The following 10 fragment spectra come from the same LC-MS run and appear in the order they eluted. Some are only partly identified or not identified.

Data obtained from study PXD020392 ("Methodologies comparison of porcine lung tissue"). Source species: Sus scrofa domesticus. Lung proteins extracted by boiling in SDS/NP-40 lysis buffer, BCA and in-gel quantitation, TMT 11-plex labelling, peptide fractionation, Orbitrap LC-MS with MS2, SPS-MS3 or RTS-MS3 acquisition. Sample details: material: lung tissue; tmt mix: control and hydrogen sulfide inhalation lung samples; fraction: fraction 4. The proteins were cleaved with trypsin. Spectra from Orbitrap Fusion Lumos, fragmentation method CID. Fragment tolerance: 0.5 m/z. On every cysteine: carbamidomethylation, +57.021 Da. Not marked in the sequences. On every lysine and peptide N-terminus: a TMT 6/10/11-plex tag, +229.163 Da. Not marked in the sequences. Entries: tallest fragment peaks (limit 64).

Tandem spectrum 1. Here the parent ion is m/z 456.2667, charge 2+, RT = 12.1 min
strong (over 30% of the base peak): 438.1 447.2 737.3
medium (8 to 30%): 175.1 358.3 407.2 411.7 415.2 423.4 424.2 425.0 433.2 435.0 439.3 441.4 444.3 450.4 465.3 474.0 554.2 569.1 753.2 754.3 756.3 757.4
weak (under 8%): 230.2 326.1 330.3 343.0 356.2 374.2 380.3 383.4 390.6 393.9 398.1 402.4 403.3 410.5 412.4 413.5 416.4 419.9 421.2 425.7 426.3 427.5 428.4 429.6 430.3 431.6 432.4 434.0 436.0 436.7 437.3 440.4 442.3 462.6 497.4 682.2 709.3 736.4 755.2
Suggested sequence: QGPGPAR
P(correct): 30%
Next best: none in contention
Fragment matches: {"parent-H2O^2": 447.2, "b6": 737.3, "y6": 554.2, "b1": 358.3, "y1": 175.1, "b2": 415.2, "b2-NH3": 398.1, "a1": 330.3, "y3-NH3": 326.1, "b2 13C": 416.4}

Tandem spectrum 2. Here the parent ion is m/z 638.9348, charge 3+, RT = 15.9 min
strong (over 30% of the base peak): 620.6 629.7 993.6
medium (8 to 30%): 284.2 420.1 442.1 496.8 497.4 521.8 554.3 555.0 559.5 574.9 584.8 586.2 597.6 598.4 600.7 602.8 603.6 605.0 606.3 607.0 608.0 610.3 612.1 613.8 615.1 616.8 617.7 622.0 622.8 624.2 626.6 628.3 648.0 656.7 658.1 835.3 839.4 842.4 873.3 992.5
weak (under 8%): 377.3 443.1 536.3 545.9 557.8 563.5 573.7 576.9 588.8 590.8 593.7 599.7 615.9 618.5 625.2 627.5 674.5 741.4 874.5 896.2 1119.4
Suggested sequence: EPCHSSDPGCPDDGR
P(correct): 35%
Next best: none in contention
Fragment matches: {"b7^2": 521.8, "y8": 873.3, "y5": 559.5, "b13^2": 842.4, "y8 13C": 874.5, "b4^2": 377.3}

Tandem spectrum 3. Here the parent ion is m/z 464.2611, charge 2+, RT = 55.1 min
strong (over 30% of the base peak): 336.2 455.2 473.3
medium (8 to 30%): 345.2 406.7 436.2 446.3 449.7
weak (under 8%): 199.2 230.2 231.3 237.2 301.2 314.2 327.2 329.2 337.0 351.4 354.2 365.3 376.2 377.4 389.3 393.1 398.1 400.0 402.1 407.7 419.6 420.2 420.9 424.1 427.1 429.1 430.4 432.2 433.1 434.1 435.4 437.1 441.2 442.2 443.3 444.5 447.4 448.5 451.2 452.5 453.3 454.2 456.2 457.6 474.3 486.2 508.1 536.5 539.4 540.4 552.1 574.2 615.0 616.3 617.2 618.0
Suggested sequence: unidentified

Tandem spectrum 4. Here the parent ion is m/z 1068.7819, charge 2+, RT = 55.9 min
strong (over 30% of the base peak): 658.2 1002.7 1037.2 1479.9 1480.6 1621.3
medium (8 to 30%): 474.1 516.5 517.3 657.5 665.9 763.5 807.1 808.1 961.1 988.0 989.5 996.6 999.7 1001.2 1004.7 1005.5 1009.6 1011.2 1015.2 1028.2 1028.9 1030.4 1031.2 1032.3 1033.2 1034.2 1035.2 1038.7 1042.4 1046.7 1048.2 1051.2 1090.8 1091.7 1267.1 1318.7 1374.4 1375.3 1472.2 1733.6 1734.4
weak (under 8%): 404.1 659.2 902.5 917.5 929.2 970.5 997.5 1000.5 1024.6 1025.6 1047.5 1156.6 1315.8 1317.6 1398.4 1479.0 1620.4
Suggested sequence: no confident match

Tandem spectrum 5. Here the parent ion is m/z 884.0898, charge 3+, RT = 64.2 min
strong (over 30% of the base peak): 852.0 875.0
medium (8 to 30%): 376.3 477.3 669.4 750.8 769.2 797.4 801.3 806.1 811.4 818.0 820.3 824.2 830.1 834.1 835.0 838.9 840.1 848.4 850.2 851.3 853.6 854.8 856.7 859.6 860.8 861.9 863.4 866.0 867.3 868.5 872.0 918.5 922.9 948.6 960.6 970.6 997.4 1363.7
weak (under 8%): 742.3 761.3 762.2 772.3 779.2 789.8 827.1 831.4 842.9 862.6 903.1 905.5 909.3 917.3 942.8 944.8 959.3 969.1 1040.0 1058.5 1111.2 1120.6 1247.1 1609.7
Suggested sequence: unknown

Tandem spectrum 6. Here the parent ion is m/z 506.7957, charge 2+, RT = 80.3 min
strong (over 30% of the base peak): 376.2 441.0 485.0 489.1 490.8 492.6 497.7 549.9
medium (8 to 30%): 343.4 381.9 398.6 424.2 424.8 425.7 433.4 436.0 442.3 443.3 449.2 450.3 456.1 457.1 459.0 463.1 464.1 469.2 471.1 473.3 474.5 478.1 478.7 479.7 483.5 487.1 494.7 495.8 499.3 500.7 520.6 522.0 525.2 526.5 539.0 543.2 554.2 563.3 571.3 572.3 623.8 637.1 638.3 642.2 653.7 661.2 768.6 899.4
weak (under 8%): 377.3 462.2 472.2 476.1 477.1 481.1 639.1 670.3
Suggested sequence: no reliable match

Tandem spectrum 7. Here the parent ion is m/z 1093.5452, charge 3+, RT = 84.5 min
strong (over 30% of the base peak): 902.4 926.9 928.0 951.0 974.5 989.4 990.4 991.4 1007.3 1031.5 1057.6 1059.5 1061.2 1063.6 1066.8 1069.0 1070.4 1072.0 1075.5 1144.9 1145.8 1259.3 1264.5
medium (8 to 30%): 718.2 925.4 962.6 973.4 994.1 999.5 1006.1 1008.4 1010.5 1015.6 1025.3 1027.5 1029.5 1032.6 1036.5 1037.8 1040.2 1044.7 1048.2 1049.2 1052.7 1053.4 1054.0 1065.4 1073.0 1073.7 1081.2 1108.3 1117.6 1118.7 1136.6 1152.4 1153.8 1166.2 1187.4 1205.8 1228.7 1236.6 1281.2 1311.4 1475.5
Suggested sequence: unassigned

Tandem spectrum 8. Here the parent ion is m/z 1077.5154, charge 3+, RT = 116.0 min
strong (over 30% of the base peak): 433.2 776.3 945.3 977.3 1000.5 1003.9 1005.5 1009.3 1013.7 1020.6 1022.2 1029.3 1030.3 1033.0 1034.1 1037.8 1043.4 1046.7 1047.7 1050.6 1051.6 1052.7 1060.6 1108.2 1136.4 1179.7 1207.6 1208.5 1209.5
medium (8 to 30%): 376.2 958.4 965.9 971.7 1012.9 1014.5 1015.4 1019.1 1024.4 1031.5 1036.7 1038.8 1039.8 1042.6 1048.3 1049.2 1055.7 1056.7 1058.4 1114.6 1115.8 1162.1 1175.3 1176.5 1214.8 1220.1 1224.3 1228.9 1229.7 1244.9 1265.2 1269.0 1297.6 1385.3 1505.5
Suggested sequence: no confident match

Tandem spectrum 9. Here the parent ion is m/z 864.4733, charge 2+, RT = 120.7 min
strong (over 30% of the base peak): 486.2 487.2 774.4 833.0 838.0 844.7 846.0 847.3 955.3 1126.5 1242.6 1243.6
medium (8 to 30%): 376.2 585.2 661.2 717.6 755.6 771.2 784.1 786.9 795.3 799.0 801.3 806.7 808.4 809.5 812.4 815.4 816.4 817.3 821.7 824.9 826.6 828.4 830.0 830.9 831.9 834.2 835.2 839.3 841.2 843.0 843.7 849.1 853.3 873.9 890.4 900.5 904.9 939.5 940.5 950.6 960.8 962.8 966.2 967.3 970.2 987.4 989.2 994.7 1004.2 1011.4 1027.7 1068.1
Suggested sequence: none found

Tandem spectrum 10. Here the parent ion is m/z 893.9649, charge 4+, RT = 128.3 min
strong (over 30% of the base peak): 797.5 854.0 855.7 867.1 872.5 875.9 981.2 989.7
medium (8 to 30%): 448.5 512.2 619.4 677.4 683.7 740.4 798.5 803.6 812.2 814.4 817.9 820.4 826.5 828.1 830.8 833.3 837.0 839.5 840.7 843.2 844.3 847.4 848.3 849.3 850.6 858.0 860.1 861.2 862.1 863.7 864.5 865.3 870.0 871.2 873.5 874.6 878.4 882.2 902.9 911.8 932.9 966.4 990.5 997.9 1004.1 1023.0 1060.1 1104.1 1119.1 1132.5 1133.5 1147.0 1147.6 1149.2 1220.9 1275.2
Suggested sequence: unassigned